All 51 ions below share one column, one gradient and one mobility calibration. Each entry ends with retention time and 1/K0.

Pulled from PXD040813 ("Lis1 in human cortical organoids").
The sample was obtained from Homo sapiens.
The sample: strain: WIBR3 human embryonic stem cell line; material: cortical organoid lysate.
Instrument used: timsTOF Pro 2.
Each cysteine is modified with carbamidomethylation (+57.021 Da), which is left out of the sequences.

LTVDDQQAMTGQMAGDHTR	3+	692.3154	31.9	0.915
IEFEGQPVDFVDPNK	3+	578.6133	46.3	0.752
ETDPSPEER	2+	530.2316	6.7	0.817
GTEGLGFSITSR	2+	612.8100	45.4	0.900
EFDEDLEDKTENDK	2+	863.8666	25.8	1.043
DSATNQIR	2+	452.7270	6.7	0.761
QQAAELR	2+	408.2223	5.1	0.762
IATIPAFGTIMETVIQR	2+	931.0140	91.1	1.105
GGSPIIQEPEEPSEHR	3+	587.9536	26.6	0.793
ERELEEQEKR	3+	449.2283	3.7	0.715
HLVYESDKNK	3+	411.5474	4.0	0.725
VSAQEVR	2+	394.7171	6.1	0.727
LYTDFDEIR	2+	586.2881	47.8	0.880
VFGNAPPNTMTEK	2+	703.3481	27.8	0.930
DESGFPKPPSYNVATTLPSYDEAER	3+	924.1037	59.7	0.947
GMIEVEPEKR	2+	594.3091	19.4	0.882
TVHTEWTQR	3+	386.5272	10.2	0.685
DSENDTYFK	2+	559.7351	21.2	0.834
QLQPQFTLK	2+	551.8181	40.9	0.854
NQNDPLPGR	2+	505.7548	13.3	0.791
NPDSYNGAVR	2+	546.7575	10.3	0.827
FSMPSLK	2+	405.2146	43.0	0.724
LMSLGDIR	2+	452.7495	44.2	0.775
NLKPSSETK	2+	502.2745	2.3	0.835
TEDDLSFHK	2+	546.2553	15.3	0.837
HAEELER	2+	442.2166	2.7	0.764
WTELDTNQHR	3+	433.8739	15.9	0.721
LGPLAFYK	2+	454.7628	49.3	0.760
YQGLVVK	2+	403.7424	20.4	0.768
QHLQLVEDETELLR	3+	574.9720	55.6	0.803
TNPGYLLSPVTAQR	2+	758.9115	48.7	0.997
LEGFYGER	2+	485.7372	26.7	0.807
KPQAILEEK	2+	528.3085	10.2	0.844
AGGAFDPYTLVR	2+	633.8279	55.6	0.890
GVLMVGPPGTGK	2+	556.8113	39.6	0.857
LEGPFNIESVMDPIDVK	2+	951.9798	82.7	1.077
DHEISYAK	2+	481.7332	7.8	0.798
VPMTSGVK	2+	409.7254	11.0	0.729
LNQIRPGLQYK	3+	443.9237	25.0	0.723
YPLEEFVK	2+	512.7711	50.0	0.844
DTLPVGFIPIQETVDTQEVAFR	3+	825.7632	87.4	0.951
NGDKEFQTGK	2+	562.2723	3.6	0.846
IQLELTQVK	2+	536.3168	44.2	0.848
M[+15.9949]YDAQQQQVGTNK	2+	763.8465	9.9	0.940
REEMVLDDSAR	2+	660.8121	18.5	0.915
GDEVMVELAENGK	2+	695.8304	44.4	0.983
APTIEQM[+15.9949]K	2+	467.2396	7.8	0.777
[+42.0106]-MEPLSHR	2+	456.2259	23.0	0.765
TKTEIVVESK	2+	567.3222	9.7	0.864
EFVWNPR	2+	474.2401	39.3	0.805
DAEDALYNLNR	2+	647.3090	44.4	0.905